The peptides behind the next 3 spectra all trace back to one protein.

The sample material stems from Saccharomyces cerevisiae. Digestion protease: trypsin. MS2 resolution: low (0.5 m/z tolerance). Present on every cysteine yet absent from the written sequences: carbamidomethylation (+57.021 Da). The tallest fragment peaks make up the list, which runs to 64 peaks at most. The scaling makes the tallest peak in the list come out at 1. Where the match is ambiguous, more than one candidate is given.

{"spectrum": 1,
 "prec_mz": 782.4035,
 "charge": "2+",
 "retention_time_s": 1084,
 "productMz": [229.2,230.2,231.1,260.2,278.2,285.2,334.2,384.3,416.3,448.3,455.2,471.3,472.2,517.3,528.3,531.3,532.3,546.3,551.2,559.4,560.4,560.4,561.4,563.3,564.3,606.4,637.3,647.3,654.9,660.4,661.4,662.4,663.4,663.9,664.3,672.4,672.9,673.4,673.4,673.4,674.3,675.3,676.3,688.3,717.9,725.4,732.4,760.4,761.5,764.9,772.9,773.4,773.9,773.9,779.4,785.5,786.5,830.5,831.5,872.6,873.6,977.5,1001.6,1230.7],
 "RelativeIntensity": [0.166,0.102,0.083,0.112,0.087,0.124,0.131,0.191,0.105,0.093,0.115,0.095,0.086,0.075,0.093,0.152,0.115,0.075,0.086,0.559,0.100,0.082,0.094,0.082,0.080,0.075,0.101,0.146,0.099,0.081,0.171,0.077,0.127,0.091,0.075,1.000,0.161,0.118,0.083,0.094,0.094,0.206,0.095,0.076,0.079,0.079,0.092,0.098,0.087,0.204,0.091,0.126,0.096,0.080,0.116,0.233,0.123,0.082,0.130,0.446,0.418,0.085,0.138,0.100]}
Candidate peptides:
#1 GYINDESILNNAIK 99%
Fragment ions:
260.2  y2
334.2  b3
448.3  b4
546.3  b5-NH3
559.4  y5
560.4  y5 13C
563.3  b5
672.4  y6
675.3  b6-NH3
676.3  b6-NH3 13C
773.4  prec-H2O²⁺
779.4  b7
785.5  y7
786.5  y7 13C
872.6  y8
977.5  a9
1001.6  y9
1230.7  y11

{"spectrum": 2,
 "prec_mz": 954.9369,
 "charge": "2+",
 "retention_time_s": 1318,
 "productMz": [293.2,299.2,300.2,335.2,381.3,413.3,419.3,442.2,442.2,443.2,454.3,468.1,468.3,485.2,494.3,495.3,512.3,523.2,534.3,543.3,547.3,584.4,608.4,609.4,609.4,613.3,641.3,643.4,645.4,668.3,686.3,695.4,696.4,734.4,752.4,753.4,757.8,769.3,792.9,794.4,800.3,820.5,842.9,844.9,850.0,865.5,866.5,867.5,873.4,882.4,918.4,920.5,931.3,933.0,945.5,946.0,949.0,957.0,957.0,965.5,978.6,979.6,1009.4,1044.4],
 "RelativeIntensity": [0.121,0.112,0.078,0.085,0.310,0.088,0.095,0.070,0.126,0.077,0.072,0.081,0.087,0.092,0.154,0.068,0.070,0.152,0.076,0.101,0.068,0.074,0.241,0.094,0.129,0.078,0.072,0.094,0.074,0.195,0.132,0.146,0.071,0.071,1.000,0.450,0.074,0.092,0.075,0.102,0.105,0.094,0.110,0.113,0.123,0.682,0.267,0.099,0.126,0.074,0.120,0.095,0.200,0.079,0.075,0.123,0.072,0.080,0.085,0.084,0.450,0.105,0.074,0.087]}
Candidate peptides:
#1 YYDDENMILGSNLFSK 99%
Fragment ions:
299.2  a2
381.3  y3
442.2  b3
494.3  y4
495.3  y4 13C
608.4  y5
609.4  y5 13C
668.3  b5-H2O
686.3  b5
695.4  y6
696.4  y6 13C
752.4  y7
753.4  y7 13C
800.3  b6
865.5  y8
866.5  y8 13C
873.4  y15²⁺
931.3  b7
946.0  prec-H2O²⁺
978.6  y9
979.6  y9 13C
1044.4  b8

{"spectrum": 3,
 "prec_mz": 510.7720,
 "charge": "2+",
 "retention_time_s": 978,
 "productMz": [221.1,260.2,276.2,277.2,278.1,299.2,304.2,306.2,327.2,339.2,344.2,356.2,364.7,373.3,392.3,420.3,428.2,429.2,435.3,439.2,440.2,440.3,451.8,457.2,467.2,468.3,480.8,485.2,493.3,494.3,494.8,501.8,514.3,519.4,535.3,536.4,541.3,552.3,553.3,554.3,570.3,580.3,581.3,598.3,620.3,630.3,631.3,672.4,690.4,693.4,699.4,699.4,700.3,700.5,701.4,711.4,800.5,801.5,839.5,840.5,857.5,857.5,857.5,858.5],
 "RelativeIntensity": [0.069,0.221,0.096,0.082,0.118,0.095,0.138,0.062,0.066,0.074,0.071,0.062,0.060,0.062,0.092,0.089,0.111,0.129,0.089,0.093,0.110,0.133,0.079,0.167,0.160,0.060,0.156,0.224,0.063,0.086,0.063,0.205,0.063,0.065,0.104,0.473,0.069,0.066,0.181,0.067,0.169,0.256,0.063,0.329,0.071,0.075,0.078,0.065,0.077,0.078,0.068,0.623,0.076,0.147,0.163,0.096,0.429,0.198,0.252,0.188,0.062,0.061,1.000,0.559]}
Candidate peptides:
#1 YGTYYLLK 99%
Fragment ions:
221.1  b2
260.2  y2
304.2  b3-H2O
373.3  y3
429.2  y7²⁺
457.2  a4
467.2  b4-H2O
468.3  b4-H2O 13C
485.2  b4
501.8  prec-H2O²⁺
519.4  y4-NH3
536.4  y4
620.3  a5
630.3  b5-H2O
699.4  y5
700.3  y5 13C
800.5  y6
801.5  y6 13C
839.5  y7-H2O
857.5  y7
858.5  y7 13C

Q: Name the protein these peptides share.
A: Periplasmic acid trehalase ATH1 (ATH1, P48016).

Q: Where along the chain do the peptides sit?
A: YYDDENMILGSNLFSK (125-140), GYINDESILNNAIK (723-736), YGTYYLLK (937-944).

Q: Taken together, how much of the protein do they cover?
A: Covered residues: 38/1211 (3%).